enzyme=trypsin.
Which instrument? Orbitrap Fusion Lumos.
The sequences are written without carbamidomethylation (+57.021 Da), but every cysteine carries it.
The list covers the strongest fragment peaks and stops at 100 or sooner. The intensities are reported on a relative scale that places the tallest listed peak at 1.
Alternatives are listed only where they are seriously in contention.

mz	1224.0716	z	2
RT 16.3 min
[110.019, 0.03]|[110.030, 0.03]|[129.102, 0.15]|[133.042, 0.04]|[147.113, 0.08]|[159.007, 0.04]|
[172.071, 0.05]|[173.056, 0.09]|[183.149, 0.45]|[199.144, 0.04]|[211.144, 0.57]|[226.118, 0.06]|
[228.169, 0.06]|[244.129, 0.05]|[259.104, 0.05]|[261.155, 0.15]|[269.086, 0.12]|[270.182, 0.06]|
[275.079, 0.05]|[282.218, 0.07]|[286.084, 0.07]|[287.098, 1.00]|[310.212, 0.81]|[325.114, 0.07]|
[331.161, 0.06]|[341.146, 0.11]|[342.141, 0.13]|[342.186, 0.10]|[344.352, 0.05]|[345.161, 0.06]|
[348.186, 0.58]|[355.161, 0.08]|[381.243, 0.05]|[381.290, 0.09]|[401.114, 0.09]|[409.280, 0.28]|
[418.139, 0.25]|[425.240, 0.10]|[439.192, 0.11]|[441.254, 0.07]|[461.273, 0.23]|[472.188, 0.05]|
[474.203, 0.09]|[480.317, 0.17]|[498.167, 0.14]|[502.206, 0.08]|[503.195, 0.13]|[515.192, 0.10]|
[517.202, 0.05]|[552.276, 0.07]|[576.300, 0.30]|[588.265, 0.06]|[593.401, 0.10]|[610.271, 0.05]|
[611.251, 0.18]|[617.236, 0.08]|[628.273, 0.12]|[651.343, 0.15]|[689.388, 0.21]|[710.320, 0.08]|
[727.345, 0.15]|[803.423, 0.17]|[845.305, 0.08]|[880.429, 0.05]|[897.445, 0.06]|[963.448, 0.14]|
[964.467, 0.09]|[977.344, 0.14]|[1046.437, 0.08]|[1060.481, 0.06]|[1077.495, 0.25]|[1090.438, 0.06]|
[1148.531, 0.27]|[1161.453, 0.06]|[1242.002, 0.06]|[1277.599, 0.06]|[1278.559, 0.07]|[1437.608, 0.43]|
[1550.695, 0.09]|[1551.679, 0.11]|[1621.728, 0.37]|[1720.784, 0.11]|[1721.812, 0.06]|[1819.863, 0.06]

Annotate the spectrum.
  287.098 b3
  310.212 internal PIV
  348.186 y3
  211.144 internal PI
  183.149 internal PI-CO
  1437.608 y12
  1621.728 y14
  576.300 y5
  409.280 internal PIVV
  1148.531 y10
  418.139 b4
  1077.495 y9
  461.273 y4
  689.388 y6
  611.251 b6-NH3
  480.317 internal PIVVA
  803.423 y7
  261.155 y2
  727.345 b7
  129.102 y1-H2O
  963.448 y8
  498.167 b5-NH3
  503.195 internal CNLD
  628.273 b6
  269.086 b3-H2O
  1720.784 y15
  342.186 internal MPI
  515.192 b5
  593.401 internal PIVVAL
  173.056 b2
  401.114 b4-NH3
  1550.695 y13
  474.203 internal ALCE
  147.113 y1
  710.320 b7-NH3
  502.206 internal NCNL
  441.254 internal MPIV
  331.161 y3-NH3
  1819.863 y16
  270.182 internal VVA
  1060.481 y9-NH3
  897.445 b9
  345.161 internal ALC
  880.429 b9-NH3
  610.271 b6-H2O
  259.104 a3
  172.071 internal GN
  275.079 internal NC
  244.129 y2-NH3
  133.042 imm C(cam)
  199.144 internal VV

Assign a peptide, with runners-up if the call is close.
DGNMPIVVALCEANCNLDISNK
ID confidence: 99%
Could also be: none close

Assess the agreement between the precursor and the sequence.
Theory gives m/z 1224.0718; the error is then -0.2 ppm.

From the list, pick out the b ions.
b2, b3, b4, b5, b6, b7 and b9.